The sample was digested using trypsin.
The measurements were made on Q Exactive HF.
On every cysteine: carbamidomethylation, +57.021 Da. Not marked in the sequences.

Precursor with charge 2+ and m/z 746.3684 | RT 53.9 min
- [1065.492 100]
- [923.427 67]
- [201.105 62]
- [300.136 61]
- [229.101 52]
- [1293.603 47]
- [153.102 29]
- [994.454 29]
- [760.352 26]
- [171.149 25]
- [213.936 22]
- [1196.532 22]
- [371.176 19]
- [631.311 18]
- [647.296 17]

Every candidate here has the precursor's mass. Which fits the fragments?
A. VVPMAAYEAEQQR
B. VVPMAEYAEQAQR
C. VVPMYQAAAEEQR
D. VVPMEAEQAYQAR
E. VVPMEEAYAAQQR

VVPMAAYEAEQQR, choice A. Matches (b and y ions) = 8 for A, 6 for B, 4 for C, 4 for D and 4 for E.

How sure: very high
Matched peaks:
631.311,y5
760.352,y6
923.427,y7
994.454,y8
1065.492,y9
1196.532,y10
1293.603,y11
647.296,y11²⁺
171.149,a2
201.105,int(PM-CO)
229.101,int(PM)
300.136,int(PMA)
371.176,int(PMAA)